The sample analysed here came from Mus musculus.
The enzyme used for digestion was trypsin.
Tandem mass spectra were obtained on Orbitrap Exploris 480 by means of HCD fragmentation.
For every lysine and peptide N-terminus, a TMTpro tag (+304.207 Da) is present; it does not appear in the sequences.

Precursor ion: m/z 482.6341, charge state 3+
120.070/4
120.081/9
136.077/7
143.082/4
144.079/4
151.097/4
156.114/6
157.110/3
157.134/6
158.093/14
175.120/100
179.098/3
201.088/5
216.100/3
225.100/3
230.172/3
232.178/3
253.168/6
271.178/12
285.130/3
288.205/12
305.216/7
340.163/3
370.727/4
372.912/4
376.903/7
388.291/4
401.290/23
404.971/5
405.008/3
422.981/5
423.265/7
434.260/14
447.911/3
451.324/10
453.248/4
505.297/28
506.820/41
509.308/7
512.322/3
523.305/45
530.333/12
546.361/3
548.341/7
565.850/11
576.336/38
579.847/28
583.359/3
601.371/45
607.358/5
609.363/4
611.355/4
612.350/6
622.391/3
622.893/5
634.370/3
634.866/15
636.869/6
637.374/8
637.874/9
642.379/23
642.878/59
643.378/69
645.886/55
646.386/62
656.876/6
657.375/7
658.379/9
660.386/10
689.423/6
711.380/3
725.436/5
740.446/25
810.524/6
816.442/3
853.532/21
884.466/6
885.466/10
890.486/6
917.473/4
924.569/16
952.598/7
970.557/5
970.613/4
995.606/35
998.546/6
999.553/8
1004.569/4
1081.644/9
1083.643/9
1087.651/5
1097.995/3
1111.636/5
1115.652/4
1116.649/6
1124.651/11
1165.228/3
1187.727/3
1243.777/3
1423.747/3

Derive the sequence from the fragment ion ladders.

The neutral mass calculated from the precursor m/z 482.6341 and charge 3+ is 1444.880 Da.

y ions in order from the C-terminus, measured from water plus a proton (19.018):
y1 175.120: +156.102 = R
y2 288.205: +113.085 = L/I
y3 401.290: +113.085 = L/I
y4 530.333: +129.043 = E
y5 601.371: +71.038 = A
Going from the last y ion to the whole peptide (MH+): 844.52 = a stretch of undetermined residues

Take a proton (1.007) as the start and read the b series from the N-terminus:
b1 434.260: +433.253 = E with the terminal +304.21
b2 505.297: +71.037 = A
b3 576.336: +71.039 = A
b4 689.423: +113.087 = L/I

Joining the ladders at b 689.423 and y 601.371: 156.10 = R

So the match is EAALRAELIR, and its mass works out to 1444.869 Da. The ladders do not distinguish L from I.

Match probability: 99%
Peaks accounted for: 175.12 y(1), 288.21 y(2), 401.29 y(3), 530.33 y(4), 601.37 y(5), 506.82 y(9)(2+), 434.26 b(1), 505.30 b(2), 576.34 b(3), 689.42 b(4), 423.27 b(5)(2+), 523.31 b(7)(2+), 579.85 b(8)(2+), 157.11 y(1)-H2O, 158.09 y(1)-NH3, 271.18 y(2)-NH3, 512.32 y(4)-H2O, 583.36 y(5)-H2O, 740.45 y(6)-NH3, 370.73 y(6)-NH3(2+), 853.53 y(7)-NH3, 924.57 y(8)-NH3, 995.61 y(9)-NH3, 548.34 a(3), 143.08 AA internal, 201.09 AE internal, 305.22 tag ion